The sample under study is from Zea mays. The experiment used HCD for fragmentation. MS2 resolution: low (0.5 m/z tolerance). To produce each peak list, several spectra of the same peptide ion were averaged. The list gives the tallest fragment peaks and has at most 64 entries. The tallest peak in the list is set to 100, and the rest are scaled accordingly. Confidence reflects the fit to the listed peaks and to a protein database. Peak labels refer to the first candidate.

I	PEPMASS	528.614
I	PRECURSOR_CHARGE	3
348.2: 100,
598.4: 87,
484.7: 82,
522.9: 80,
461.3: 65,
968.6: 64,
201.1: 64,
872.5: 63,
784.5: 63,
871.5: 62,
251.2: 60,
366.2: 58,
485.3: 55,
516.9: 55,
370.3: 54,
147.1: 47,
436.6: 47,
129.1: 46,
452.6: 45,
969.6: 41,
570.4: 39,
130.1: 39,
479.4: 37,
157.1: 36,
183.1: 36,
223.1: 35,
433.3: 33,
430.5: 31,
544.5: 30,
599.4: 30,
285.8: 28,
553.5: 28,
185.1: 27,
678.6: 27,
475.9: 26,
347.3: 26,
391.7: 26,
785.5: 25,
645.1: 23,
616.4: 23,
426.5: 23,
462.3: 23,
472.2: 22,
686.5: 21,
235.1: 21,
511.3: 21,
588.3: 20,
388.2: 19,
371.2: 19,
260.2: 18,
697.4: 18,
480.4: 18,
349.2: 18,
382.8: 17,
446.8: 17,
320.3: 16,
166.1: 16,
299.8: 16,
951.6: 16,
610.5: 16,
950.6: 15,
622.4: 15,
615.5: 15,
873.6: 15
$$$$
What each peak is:
598.4 → y5
522.9 → prec-18^3+
461.3 → b4-18
968.6 → y9
201.1 → a2
784.5 → y7
871.5 → y8
366.2 → b3
147.1 → y1
436.6 → y8^2+
129.1 → y1-18
969.6 → y9 iso1
479.4 → b4
599.4 → y5 iso1
553.5 → y10^2+
678.6 → y12^2+
475.9 → y9-18^2+
347.3 → y3
391.7 → b7-18^2+
785.5 → y7 iso1
616.4 → b5
462.3 → b4-18 iso1
588.3 → a5
260.2 → y2
697.4 → y6
299.8 → y5^2+ or b5-18^2+
951.6 → y9-17
950.6 → y9-18
Candidate sequences:
1) EVHIHPSSVNHSLK (confident, 99%)
Mods: none; Formula: C69H110N22O21; Calculated mass: 1582.8216 Da; Share of listed intensity explained: 48%; Stretches of unproven order: E1-V2, N10-H11